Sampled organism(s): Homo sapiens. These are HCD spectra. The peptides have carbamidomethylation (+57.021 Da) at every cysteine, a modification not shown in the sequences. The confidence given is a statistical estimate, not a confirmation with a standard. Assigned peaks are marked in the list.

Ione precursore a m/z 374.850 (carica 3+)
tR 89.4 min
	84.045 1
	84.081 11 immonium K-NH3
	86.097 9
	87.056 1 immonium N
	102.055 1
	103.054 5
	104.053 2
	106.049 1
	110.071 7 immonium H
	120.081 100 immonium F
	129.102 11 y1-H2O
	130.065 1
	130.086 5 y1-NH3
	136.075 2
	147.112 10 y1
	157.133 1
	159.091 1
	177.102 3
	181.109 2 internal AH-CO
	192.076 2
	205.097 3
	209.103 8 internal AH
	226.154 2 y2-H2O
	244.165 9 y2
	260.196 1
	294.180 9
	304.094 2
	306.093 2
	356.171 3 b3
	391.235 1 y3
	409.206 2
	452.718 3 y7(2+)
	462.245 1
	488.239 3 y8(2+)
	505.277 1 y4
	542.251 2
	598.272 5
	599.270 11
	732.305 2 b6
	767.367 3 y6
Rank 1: FAHFDNFPK (99%)
Elemental formula: C55H71N13O13 | Calculated mass: 1121.5294 Da | Cleavages seen: 7 of 8 | Source protein: Arf-GAP domain and FG repeat-containing protein 1 (AGFG1, P52594) | Taxon: Homo sapiens | Precursor neutral mass: 1121.528 Da | Stretches of unproven order: F4-D5